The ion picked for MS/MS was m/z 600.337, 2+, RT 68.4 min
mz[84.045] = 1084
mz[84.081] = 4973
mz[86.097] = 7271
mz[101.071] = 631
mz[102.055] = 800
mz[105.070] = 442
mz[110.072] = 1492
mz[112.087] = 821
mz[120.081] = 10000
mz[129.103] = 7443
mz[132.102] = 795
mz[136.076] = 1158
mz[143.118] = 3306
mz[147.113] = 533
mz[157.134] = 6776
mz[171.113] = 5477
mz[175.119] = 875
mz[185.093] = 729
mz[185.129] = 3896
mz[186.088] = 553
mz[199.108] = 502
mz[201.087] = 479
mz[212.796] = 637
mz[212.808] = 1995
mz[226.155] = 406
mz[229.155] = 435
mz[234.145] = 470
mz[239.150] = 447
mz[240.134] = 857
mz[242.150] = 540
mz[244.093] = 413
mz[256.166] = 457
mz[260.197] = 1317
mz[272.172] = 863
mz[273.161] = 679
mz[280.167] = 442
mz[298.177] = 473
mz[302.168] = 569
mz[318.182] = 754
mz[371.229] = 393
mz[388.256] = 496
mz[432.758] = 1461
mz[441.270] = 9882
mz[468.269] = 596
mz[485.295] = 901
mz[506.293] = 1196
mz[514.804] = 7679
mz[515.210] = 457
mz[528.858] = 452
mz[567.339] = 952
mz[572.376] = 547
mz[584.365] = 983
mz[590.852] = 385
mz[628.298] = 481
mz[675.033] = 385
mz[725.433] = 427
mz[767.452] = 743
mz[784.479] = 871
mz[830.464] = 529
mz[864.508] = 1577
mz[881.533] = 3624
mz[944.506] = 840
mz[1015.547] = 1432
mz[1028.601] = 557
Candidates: {"ALANEEALQKI": "secure, 99%"}
Formula: C52H90N14O18
Bonds covered: 7 of 10
Fragment ions: 84.045 [imm(E-H2O)] | 84.081 [imm(K-NH3)] | 86.097 [imm(L/I)] | 101.071 [imm(Q)] | 102.055 [imm(E)] | 132.102 [y1] | 157.134 [a2] | 185.129 [b2] | 256.166 [b3] | 260.197 [y2] | 371.229 [y3-NH3] | 388.256 [y3] | 572.376 [y5] | 628.298 [b6] | 830.464 [y7] | 944.506 [y8] | 1015.547 [y9]

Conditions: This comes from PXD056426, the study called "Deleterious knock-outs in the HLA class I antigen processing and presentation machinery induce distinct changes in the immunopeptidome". This one is from Homo sapiens. HLA-I complexes immunoprecipitated with cross-linked W6/32 antibody from 10^8 cells, C18 desalting, iRT spike-in; Easy-nLC 1200 with 450 mm C18 column, 120 min gradient, Q Exactive HF-X, DDA Top20 and DIA. Experimental condition: strain: HAP1; material: cultured cells; extract: HLA class I immunopeptides (W6/32 immunoprecipitation). Digestion: none; peptides measured without protease treatment. Precursors were fragmented using HCD.